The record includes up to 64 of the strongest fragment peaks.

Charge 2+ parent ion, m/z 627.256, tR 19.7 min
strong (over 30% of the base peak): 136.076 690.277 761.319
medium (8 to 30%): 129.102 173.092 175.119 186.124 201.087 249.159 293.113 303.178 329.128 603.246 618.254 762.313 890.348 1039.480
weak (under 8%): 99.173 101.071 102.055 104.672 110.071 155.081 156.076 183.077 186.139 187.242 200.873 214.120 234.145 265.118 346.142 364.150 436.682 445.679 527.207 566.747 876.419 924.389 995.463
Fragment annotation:
y1: 175.119
y4: 603.246
y5: 690.277
y6: 761.319
y7: 890.348
y7++: 445.679
y8++: 527.207
b2: 201.087
b3: 364.150
y7-H2O++: 436.682
b2-H2O: 183.077
b3-H2O: 346.142
a1: 102.055
a2: 173.092
p-H2O++: 618.254
int. YE-CO: 265.118
int. YE: 293.113
imm H: 110.071
imm Y: 136.076
Interpretation: EAYEASC[+57.0215]MHR, secure, 99%
Calculated monoisotopic mass: 1252.4965 Da; Taxon: Toxoplasma gondii; Precursor neutral mass: 1252.497 Da

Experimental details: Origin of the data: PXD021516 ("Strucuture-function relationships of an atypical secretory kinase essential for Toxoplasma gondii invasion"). Organism: Toxoplasma gondii GT1. enzyme=trypsin. The instrument was Q Exactive Plus.